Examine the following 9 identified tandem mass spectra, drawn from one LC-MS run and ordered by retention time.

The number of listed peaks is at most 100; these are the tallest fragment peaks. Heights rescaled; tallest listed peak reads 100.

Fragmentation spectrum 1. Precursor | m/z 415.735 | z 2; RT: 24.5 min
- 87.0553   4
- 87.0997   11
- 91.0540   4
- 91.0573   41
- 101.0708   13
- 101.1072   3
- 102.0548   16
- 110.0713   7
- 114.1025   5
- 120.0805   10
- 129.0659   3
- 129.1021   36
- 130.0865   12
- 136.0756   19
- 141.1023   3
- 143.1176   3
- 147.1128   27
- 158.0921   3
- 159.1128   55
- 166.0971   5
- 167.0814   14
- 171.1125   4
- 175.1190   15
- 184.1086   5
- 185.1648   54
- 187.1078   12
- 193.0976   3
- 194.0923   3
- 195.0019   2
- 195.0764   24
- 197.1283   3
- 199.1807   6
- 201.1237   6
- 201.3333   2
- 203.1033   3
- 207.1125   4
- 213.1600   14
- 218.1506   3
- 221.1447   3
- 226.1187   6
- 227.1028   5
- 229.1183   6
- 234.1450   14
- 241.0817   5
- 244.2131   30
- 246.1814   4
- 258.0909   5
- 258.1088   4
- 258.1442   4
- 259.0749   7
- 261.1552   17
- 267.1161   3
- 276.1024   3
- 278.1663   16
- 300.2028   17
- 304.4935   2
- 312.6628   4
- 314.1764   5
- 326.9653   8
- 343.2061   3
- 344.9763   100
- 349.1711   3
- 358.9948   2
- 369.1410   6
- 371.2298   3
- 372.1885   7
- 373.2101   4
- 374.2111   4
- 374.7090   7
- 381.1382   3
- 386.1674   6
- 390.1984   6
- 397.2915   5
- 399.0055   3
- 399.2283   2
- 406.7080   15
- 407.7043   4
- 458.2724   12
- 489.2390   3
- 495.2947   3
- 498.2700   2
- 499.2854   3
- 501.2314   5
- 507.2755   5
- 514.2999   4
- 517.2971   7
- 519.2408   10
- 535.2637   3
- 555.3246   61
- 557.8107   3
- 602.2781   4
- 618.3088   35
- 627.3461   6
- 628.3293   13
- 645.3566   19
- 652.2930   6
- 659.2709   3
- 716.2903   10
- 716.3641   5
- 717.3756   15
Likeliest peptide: IVVEENK (prob. 99%)
What each peak is:
87.0553 imm. N
101.1072 imm. K
102.0548 imm. E
129.1021 y1-H2O
130.0865 y1-NH3
147.1128 y1
185.1648 a2
213.1600 b2
261.1552 y2
372.1885 y3-H2O
390.1984 y3
501.2314 y4-H2O
519.2408 y4
618.3088 y5
717.3756 y6

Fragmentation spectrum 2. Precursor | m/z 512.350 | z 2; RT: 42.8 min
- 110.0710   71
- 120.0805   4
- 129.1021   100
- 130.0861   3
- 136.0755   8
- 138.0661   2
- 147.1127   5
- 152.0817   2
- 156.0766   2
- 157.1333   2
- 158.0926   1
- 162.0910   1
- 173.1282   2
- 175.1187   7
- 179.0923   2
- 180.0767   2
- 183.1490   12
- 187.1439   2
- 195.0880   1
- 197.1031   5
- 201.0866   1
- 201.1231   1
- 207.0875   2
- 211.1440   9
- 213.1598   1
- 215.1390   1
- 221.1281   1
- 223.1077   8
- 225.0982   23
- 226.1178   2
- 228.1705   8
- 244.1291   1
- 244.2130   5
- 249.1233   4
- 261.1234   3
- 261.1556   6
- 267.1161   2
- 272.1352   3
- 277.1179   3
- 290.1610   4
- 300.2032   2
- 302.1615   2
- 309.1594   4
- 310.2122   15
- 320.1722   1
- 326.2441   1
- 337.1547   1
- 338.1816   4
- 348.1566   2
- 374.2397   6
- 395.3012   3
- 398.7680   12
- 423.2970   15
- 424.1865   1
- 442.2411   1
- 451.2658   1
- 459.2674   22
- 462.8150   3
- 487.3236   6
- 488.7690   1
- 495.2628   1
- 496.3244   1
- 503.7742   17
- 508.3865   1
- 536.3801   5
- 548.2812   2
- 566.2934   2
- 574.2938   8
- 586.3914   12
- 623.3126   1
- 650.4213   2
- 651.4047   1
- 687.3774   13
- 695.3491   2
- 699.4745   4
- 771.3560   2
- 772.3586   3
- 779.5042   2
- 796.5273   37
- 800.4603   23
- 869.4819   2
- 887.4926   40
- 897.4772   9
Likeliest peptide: VKPIVIINK (prob. 99%)
What each peak is:
129.1021 y1-H2O
130.0861 y1-NH3
147.1127 y1
211.1440 b2-NH3
228.1705 b2
244.1291 y2-NH3
261.1556 y2
374.2397 y3
398.7680 y7++
462.8150 y8++
487.3236 y4
586.3914 y5
699.4745 y6
779.5042 y7-NH3
796.5273 y7
Probably co-isolated: HSLIDGINR (2+, m/z 512.78): y1 175.1187, b2 225.0982, b3 338.1816, b4 451.2658, y4 459.2674, b5 566.2934, y5 574.2938, b6 623.3126, y6 687.3774, y7 800.4603, y8 887.4926

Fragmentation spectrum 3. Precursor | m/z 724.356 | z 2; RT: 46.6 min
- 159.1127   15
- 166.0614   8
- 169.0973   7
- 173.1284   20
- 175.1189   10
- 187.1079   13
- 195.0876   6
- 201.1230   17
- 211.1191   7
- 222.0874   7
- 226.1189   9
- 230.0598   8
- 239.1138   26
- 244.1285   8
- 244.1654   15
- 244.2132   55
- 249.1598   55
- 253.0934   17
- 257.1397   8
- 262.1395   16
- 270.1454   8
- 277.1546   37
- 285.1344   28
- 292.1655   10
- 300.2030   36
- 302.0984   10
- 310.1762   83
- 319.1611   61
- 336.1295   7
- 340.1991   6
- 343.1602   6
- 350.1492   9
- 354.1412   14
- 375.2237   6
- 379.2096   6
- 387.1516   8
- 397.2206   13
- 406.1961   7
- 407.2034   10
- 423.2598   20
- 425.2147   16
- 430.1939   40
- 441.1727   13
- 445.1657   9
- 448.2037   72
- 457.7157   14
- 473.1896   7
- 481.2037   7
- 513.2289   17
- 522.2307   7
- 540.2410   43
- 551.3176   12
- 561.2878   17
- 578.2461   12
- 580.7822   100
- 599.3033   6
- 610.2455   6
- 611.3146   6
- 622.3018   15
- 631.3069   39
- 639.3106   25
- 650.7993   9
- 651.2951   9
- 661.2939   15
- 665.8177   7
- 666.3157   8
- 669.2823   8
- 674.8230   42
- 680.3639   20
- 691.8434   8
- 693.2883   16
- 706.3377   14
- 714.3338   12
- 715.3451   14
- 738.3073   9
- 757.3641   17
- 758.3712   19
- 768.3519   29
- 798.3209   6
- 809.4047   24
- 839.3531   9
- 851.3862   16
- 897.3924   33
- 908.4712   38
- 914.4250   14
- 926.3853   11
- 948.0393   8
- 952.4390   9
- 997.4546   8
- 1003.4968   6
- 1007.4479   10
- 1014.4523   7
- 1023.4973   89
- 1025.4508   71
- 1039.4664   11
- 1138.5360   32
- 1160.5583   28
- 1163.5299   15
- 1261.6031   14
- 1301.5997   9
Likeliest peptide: VSTHDVEEQLYK (prob. 99%)
What each peak is:
159.1127 a2
169.0973 b2-H2O
187.1079 b2
211.1191 internal TH-CO
239.1138 internal TH
249.1598 internal LY-CO
253.0934 internal HD
270.1454 b3-H2O
277.1546 internal LY
292.1655 y2-H2O
310.1762 y2
336.1295 internal THD-H2O
354.1412 internal THD
387.1516 internal EEQ
397.2206 a4
407.2034 b4-H2O
423.2598 y3
425.2147 b4
441.1727 internal STHD
473.1896 internal DVEE
481.2037 internal HDVE
513.2289 b9++
522.2307 b5-H2O
540.2410 b5
551.3176 y4
580.7822 y9++
611.3146 a6
622.3018 y10-H2O++
631.3069 y10++
639.3106 b6
665.8177 y11-H2O++
666.3157 y11-H2O++ 13C
674.8230 y11++
680.3639 y5
715.3451 precursor-H2O++
768.3519 b7
809.4047 y6
897.3924 b8
908.4712 y7
997.4546 a9
1007.4479 b9-H2O
1023.4973 y8
1025.4508 b9
1138.5360 b10
1160.5583 y9
1261.6031 y10
1301.5997 b11

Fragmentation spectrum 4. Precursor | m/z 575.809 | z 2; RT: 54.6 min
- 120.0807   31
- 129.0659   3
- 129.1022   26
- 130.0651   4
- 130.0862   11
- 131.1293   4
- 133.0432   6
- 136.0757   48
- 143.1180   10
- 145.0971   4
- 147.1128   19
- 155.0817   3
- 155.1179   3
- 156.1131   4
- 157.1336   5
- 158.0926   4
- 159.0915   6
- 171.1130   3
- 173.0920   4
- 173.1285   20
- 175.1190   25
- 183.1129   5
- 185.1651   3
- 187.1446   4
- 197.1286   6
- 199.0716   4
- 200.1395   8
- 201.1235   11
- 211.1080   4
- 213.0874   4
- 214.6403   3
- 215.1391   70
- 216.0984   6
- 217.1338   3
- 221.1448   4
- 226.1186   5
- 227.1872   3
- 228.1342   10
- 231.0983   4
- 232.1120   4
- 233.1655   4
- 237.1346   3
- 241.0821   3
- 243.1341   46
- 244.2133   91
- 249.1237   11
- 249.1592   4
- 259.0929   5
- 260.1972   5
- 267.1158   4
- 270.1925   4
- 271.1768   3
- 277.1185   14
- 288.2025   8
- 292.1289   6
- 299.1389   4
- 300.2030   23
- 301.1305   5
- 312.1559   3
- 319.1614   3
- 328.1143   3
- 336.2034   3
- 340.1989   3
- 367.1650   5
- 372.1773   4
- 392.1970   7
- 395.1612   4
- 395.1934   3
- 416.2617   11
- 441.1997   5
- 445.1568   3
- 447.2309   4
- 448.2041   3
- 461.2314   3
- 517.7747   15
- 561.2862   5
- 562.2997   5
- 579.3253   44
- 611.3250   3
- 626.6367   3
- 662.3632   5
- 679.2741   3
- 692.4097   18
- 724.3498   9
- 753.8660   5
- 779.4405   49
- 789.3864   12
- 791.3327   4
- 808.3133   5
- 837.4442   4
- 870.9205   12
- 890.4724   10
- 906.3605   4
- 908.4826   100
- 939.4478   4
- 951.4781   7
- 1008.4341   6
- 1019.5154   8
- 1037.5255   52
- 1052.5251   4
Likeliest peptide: IEESIYQLR (prob. 99%)
What each peak is:
136.0757 imm. Y
158.0926 y1-NH3
173.1285 internal SI-CO
175.1190 y1
183.1129 internal SI-H2O
201.1235 internal SI
215.1391 a2
231.0983 internal EE-CO
241.0821 internal EE-H2O
243.1341 b2
259.0929 internal EE
270.1925 y2-H2O
271.1768 y2-NH3
288.2025 y2
292.1289 internal YQ
372.1773 b3
416.2617 y3
441.1997 b4-H2O
562.2997 y4-NH3
579.3253 y4
692.4097 y5
779.4405 y6
890.4724 y7-H2O
908.4826 y7
1019.5154 y8-H2O
1037.5255 y8

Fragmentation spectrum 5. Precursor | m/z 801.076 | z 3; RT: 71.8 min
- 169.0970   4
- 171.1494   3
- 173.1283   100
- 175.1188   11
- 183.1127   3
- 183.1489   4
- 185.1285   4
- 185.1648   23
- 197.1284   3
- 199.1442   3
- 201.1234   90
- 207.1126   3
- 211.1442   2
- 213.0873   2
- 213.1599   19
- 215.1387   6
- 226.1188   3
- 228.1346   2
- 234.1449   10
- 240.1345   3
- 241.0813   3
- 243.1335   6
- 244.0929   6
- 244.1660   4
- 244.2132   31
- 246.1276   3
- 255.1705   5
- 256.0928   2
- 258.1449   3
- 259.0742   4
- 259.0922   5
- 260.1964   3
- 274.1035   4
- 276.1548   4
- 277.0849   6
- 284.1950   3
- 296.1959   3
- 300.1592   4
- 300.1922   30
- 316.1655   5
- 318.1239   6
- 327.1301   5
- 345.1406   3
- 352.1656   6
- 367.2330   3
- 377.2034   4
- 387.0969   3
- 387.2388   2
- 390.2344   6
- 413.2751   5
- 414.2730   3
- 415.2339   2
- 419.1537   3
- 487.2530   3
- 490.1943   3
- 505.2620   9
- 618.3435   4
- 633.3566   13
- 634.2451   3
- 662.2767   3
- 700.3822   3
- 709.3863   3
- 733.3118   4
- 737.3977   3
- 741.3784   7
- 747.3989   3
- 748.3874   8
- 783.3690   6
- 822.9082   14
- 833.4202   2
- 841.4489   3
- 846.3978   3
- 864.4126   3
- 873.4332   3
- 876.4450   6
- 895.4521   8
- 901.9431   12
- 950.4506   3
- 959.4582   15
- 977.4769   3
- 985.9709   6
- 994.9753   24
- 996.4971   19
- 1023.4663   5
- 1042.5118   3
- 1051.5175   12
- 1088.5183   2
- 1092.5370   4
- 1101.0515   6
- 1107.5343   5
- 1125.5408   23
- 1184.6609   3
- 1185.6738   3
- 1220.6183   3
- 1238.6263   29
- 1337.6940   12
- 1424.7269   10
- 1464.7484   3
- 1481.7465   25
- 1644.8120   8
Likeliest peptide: TVVLADGTYGSVIETFDKQTEK (prob. 99%)
What each peak is:
171.1494 internal VV-CO
173.1283 a2
183.1127 b2-H2O
185.1285 internal LA
185.1648 internal VL-CO
199.1442 internal VV
201.1234 b2
213.1599 internal VL
215.1387 internal IE-CO
243.1335 internal IE
244.0929 internal ADG
256.0928 internal DGT-H2O
258.1449 y2-H2O
274.1035 internal DGT
276.1548 y2
284.1950 internal VLA
300.1922 b3
345.1406 internal ADGT
377.2034 y3
413.2751 b4
487.2530 y4-H2O
505.2620 y4
633.3566 y5
741.3784 y13++
748.3874 y6
822.9082 y14++
873.4332 y15++
895.4521 y7
901.9431 y16++
950.4506 y17-H2O++
959.4582 y17++
985.9709 y18-H2O++
994.9753 y18++
996.4971 y8
1042.5118 y19-H2O++
1051.5175 y19++
1092.5370 y20-NH3++
1101.0515 y20++
1107.5343 y9-H2O
1125.5408 y9
1220.6183 y10-H2O
1238.6263 y10
1337.6940 y11
1424.7269 y12
1481.7465 y13
1644.8120 y14

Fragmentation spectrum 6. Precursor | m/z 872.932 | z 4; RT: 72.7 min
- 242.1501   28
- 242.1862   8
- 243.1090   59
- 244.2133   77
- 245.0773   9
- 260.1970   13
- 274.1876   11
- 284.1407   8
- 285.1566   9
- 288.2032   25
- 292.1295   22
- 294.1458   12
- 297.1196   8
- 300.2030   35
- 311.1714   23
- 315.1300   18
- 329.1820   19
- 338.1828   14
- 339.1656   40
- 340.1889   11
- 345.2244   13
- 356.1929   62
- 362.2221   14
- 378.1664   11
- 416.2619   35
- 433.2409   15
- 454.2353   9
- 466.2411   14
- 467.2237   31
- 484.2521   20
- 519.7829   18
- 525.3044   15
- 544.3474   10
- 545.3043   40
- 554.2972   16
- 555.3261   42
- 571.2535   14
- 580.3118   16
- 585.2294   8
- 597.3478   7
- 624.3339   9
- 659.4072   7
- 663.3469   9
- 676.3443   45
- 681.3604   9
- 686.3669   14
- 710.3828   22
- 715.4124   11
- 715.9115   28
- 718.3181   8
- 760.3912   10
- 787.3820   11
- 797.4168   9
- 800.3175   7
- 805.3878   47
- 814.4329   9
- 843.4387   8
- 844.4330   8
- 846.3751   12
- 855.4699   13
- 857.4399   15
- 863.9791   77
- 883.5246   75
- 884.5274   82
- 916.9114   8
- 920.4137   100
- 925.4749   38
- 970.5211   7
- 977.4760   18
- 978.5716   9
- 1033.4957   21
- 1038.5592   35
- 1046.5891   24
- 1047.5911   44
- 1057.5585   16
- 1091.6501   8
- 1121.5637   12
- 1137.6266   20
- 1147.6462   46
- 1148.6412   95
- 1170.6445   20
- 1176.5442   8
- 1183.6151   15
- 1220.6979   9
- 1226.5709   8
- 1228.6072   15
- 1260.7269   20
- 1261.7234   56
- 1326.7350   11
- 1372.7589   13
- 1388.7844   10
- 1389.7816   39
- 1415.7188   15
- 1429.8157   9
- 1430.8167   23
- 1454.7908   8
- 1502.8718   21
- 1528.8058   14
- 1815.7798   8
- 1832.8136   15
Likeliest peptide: KAEPVGQSQIVYDIKPWGEDTNLDEMEAAVR (prob. 99%)
What each peak is:
242.1501 internal AAV
274.1876 y2
285.1566 internal VGQ
311.1714 b3-H2O
329.1820 b3
345.2244 y3
378.1664 internal VYD
416.2619 y4
454.2353 b9-H2O++
519.7829 b10++
525.3044 b5
545.3043 y5
585.2294 internal PWGED
676.3443 y6
710.3828 b7
787.3820 y7-H2O
797.4168 b8
805.3878 y7
916.9114 y16++
920.4137 y8
925.4749 b9
970.5211 b17++
1033.4957 y9
1038.5592 b10
1137.6266 b11
1176.5442 y20++
1228.6072 b22++
1415.7188 b13
1528.8058 b14
1815.7798 y16-NH3
1832.8136 y16
Probably co-isolated: QNLQITYPLENGIIK (2+, m/z 872.49): b2 243.1090, y2 260.1970, b3 356.1929, b4 484.2521, y5 544.3474, y8 883.5246, y9 1046.5891, y11 1260.7269, y12 1388.7844

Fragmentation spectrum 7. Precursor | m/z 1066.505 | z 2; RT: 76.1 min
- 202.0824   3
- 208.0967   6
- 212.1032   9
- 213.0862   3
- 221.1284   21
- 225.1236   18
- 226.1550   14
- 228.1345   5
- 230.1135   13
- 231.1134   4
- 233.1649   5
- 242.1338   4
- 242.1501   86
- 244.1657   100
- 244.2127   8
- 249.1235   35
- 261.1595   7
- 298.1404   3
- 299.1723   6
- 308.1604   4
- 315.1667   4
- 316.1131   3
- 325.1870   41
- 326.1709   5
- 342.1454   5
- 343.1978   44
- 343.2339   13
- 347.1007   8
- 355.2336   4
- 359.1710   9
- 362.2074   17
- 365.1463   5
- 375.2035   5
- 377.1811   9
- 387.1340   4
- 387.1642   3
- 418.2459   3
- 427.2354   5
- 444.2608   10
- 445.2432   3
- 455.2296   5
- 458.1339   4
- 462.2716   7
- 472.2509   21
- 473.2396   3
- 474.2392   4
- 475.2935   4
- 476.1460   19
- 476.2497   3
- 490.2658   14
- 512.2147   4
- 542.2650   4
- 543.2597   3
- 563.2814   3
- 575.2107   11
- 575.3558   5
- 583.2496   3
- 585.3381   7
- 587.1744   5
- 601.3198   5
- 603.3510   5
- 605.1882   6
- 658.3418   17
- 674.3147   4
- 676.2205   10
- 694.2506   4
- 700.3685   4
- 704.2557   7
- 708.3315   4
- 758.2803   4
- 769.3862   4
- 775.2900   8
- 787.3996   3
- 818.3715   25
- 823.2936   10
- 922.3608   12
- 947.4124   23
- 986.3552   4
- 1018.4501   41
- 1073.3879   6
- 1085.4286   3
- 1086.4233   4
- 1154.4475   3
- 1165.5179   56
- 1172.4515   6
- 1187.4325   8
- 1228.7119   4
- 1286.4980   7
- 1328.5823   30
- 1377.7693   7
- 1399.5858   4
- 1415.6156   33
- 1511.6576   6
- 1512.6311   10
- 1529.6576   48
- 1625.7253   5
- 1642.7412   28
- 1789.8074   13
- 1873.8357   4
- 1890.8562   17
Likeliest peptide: LQTFLNSYFAEC(cam)GEEVPK (prob. 99%)
What each peak is:
202.0824 internal NS
212.1032 internal QT-H2O
221.1284 internal TF-CO
225.1236 b2-NH3
226.1550 y2-H2O
228.1345 internal LN
230.1135 internal QT
231.1134 internal TF-H2O
233.1649 internal FL-CO
242.1501 b2
244.1657 y2
249.1235 internal TF
261.1595 internal FL
315.1667 internal LNS
316.1131 internal GEE
325.1870 b3-H2O
326.1709 b3-NH3
343.1978 b3
343.2339 y3
347.1007 internal EC(cam)G
359.1710 internal QTF-H2O
362.2074 internal TFL
365.1463 internal NSY
375.2035 internal FLN
377.1811 internal QTF
462.2716 a4
472.2509 b4-H2O
473.2396 b4-NH3
476.1460 internal EC(cam)GE
476.2497 internal TFLN
490.2658 b4
512.2147 internal NSYF
575.3558 a5
585.3381 b5-H2O
601.3198 y5
603.3510 b5
658.3418 y6
700.3685 b6-NH3
787.3996 b7-NH3
818.3715 y7
947.4124 y8
1018.4501 y9
1165.5179 y10
1328.5823 y11
1415.6156 y12
1511.6576 y13-H2O
1512.6311 y13-NH3
1529.6576 y13
1625.7253 y14-NH3
1642.7412 y14
1873.8357 y16-NH3
1890.8562 y16

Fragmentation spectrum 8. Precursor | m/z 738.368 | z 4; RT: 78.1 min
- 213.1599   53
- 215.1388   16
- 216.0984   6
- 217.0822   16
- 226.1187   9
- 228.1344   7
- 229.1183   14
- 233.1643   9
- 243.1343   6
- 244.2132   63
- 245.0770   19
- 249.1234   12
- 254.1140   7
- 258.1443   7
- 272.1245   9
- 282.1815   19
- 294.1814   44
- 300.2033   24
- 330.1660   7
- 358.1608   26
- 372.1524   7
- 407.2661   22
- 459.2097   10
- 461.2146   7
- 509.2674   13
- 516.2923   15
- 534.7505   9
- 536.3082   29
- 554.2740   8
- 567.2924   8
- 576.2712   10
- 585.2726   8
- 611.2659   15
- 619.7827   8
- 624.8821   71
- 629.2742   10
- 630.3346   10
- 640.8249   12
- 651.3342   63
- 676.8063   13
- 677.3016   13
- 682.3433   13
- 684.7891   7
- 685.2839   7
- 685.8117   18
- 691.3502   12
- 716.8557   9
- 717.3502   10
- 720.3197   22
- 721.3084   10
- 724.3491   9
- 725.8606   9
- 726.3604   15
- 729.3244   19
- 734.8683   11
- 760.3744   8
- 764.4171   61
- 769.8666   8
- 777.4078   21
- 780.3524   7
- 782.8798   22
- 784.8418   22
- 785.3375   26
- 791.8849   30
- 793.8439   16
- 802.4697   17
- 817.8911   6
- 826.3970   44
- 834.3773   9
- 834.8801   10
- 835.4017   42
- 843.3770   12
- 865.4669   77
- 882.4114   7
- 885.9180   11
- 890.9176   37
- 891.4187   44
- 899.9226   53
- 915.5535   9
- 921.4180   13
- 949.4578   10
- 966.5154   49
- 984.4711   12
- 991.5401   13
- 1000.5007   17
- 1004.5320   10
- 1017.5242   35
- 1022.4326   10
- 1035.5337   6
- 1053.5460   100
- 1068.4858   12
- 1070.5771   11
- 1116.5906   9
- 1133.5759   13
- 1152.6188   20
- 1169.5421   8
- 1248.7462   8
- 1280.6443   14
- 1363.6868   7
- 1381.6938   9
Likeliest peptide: LVSLGPHYHEFTSNSEVSTTIDELFK (prob. 99%)
What each peak is:
213.1599 b2
215.1388 internal TI
217.0822 internal SE
229.1183 internal EV
243.1343 internal EL
245.0770 internal DE
249.1234 internal FT
258.1443 internal SLG
282.1815 b3-H2O
294.1814 y2
330.1660 internal TID
358.1608 internal IDE
407.2661 y3
459.2097 internal TIDE
536.3082 y4
567.2924 b10++
640.8249 b11++
651.3342 y5
682.3433 b12-H2O++
691.3502 b12++
725.8606 b13-H2O++
726.3604 b13-H2O++ 13C
734.8683 b13++
764.4171 y6
782.8798 b14-H2O++
791.8849 b14++
826.3970 b15-H2O++
835.4017 b15++
865.4669 y7
890.9176 b16-H2O++
891.4187 b16-NH3++
899.9226 b16++
949.4578 b17++
966.5154 y8
1004.5320 b9
1035.5337 y9-H2O
1053.5460 y9
1133.5759 b10
1152.6188 y10
1280.6443 b11
1363.6868 b12-H2O
1381.6938 b12

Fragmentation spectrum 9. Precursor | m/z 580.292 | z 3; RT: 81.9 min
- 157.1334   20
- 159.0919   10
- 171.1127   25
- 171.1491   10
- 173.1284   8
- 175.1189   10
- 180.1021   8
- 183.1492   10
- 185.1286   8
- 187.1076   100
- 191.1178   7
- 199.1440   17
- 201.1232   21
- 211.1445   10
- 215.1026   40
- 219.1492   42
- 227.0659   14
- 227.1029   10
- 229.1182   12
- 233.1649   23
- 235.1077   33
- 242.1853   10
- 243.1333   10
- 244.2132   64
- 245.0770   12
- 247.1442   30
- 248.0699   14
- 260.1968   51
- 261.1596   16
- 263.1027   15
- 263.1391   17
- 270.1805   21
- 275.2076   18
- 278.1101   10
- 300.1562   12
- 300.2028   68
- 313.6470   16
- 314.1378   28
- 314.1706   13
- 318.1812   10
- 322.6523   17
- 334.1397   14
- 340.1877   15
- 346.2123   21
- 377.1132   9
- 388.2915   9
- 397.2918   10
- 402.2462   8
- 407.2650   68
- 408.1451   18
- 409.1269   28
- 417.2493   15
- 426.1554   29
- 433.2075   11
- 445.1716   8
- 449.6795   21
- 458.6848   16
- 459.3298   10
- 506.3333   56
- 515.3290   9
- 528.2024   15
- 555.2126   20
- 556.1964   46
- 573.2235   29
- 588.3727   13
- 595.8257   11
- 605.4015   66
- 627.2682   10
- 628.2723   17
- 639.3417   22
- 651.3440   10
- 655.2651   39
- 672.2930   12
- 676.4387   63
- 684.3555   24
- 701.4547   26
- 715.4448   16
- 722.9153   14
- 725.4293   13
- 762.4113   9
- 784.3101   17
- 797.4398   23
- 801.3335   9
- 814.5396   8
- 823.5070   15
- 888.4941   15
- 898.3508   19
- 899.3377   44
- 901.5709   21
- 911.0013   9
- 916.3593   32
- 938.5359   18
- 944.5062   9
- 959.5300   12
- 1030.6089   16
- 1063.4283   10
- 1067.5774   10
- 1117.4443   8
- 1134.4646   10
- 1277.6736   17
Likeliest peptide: QC(cam)HFVEDFAVVFLK (prob. 99%)
What each peak is:
242.1853 y2-H2O
260.1968 y2
270.1805 internal AVV
278.1101 b4-H2O++
318.1812 internal FAV
334.1397 internal DFA
346.2123 internal VVF
407.2650 y3
408.1451 b3-H2O
409.1269 b3-NH3
417.2493 internal FAVV
426.1554 b3
433.2075 internal DFAV
449.6795 b7-H2O++
458.6848 b7++
506.3333 y4
555.2126 b4-H2O
556.1964 b4-NH3
573.2235 b4
588.3727 y5-NH3
605.4015 y5
655.2651 b5-NH3
672.2930 b5
676.4387 y6
784.3101 b6-NH3
801.3335 b6
823.5070 y7
898.3508 b7-H2O
899.3377 b7-NH3
916.3593 b7
938.5359 y8
1063.4283 b8
1067.5774 y9
1117.4443 b9-NH3
1134.4646 b9

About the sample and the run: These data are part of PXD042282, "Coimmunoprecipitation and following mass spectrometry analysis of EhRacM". The analysed material came from Entamoeba histolytica HM-1:IMSS. Experimental condition: strain: HM-1:IMSS; material: trophozoites; genotype: empty vector (pEhEx-HA mock); treatment: DSP crosslinking; medium: BIS medium; extract: anti-HA co-immunoprecipitation eluate. Proteolysis was carried out with trypsin. Recorded on Orbitrap Fusion Lumos.